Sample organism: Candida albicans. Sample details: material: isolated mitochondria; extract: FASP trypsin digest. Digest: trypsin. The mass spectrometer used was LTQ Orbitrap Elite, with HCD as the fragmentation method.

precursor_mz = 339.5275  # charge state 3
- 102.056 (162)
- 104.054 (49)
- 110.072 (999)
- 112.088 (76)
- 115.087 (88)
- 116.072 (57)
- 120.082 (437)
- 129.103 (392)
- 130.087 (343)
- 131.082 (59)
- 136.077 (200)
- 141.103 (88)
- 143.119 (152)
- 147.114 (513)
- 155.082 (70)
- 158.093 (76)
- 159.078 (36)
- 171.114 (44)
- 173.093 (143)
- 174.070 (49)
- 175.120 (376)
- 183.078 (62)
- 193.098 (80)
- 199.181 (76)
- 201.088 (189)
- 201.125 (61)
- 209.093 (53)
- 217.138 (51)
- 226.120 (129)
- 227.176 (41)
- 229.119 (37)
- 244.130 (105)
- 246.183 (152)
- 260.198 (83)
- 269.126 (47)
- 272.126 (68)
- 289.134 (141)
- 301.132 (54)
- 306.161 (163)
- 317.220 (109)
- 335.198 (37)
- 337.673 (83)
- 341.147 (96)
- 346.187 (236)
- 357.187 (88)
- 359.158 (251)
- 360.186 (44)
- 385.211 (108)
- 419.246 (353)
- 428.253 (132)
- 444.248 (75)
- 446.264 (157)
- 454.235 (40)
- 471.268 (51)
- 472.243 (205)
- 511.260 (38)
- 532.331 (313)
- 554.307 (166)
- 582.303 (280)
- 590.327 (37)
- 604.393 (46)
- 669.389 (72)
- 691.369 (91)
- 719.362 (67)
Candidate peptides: {"DKDIVEAVK": 0.99}
PTMs: none
Calculated mass: 1015.5550 Da
Precursor mass error: +5.6 ppm
Backbone bonds with an ion: 7 of 8
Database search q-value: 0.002
Ions assigned:
102.056: immonium E
129.103: y1-H2O
130.087: y1-NH3
147.114: y1
226.120: b2-H2O
244.130: b2
246.183: y2
317.220: y3
341.147: b3-H2O
359.158: b3
428.253: y4-H2O
444.248: a4
446.264: y4
454.235: b4-H2O
472.243: b4